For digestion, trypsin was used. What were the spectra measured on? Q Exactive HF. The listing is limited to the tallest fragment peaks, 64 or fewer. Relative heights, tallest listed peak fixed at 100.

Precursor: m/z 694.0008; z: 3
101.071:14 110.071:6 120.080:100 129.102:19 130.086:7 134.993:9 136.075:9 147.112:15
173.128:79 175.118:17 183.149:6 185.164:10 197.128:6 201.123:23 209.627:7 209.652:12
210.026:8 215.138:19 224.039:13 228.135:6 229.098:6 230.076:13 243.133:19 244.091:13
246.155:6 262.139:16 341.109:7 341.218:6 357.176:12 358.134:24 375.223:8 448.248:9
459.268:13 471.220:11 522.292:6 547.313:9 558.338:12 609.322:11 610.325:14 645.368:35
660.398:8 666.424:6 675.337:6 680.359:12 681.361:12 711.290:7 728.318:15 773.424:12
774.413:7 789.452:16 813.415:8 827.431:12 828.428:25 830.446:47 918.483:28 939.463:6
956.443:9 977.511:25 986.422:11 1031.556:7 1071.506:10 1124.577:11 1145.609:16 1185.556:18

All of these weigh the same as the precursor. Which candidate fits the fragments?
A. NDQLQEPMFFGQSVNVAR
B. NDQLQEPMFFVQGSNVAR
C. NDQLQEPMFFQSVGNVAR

A; NDQLQEPMFFGQSVNVAR.

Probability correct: 99%
Explained peaks: 101.071 [Imm-Q] | 120.080 [Imm-F] | 175.118 [y1] | 230.076 [b2] | 246.155 [y2] | 341.109 [b3-NH3] | 358.134 [b3] | 459.268 [y4] | 471.220 [b4] | 558.338 [y5] | 645.368 [y6] | 711.290 [b6-NH3] | 728.318 [b6] | 773.424 [y7] | 813.415 [y8-NH3] | 830.446 [y8] | 977.511 [y9] | 1124.577 [y10]
Probable second peptide in the scan: IENLEELVTATR (2+), giving 243.133 [b2] | 357.176 [b3] | 448.248 [y4] | 660.398 [y6] | 918.483 [y8] | 1145.609 [y10]